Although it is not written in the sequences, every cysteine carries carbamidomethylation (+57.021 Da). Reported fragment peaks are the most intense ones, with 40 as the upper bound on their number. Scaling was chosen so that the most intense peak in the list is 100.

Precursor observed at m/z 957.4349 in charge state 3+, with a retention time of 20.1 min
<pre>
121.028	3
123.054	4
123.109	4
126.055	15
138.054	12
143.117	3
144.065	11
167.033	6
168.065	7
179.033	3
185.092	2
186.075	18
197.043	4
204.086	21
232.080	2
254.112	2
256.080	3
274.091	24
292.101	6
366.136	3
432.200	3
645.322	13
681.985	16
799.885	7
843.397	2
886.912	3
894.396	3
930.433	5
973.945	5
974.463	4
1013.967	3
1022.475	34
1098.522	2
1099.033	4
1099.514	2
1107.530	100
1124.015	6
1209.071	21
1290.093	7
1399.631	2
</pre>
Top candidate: AVPSSSSPQAQALTEDGRPCR with O-linked sugar of composition HexNAc1Hex1NeuAc1 (+656.228 Da); the site is not settled 0.90
Measured neutral mass: 2869.283 Da
Fragment annotation:
<pre>
121.028	3 n/a
123.054	4 n/a
123.109	4 n/a
126.055	15 n/a
138.054	12 oxonium HexNAc fragment
143.117	3 a2
144.065	11 oxonium HexNAc fragment
167.033	6 n/a
168.065	7 oxonium HexNAc-2H2O
179.033	3 n/a
185.092	2 int. PS
186.075	18 oxonium HexNAc-H2O
197.043	4 n/a
204.086	21 oxonium HexNAc
232.080	2 n/a
254.112	2 n/a
256.080	3 n/a
274.091	24 oxonium NeuAc-H2O
292.101	6 oxonium NeuAc
366.136	3 oxonium HexHexNAc
432.200	3 y3
645.322	13 y5
681.985	16 y19+++
799.885	7 y14++
843.397	2 y15++
886.912	3 y16++
894.396	3 n/a
930.433	5 y17++
973.945	5 y18++
974.463	4 n/a
1013.967	3 y19-NH3++
1022.475	34 y19++
1098.522	2 n/a
1099.033	4 n/a
1099.514	2 n/a
1107.530	100 Y0++
1124.015	6 n/a
1209.071	21 Y1++
1290.093	7 n/a
1399.631	2 n/a
</pre>

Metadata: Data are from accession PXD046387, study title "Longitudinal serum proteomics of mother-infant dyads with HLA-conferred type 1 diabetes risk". In terms of species, the sample is from Homo sapiens. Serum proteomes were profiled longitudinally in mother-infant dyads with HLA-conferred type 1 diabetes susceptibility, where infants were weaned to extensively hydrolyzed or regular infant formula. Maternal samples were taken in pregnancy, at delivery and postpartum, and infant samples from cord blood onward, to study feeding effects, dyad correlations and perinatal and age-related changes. Recorded for this sample: material: cord blood serum; clinical group: HLA-conferred type 1 diabetes risk; time: birth. Peptides were generated by digestion with trypsin. MS/MS on Q Exactive HF, fragmentation by HCD.